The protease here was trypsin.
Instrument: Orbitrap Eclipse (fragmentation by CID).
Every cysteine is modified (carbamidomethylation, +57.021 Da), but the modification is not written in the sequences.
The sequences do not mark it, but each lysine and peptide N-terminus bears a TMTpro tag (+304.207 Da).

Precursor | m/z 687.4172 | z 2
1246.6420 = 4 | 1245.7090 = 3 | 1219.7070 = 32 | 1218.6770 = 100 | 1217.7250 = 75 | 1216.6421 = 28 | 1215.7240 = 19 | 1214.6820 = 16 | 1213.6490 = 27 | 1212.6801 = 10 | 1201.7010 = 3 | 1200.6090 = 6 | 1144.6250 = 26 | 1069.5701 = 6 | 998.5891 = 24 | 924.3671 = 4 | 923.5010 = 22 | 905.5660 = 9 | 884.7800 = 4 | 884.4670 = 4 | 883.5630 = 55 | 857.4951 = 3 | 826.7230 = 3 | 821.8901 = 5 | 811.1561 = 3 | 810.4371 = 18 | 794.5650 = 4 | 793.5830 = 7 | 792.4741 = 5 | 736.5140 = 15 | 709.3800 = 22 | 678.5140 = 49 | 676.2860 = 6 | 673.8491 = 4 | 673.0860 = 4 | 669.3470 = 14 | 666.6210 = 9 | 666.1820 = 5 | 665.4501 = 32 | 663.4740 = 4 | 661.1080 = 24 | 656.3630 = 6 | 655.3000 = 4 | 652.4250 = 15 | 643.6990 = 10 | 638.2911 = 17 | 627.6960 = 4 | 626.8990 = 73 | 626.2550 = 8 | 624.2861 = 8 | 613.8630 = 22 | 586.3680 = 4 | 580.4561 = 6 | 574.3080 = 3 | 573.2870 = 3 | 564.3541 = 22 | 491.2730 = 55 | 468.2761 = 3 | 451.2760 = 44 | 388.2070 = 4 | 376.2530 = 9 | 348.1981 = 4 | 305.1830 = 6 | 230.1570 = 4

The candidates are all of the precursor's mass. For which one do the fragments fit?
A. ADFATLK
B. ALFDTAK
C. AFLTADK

A - ADFATLK.

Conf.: 99%
Peak labels: 376.2530 b1; 491.2730 b2; 665.4501 y3; 709.3800 b4; 736.5140 y4; 810.4371 b5; 883.5630 y5; 923.5010 b6; 998.5891 y6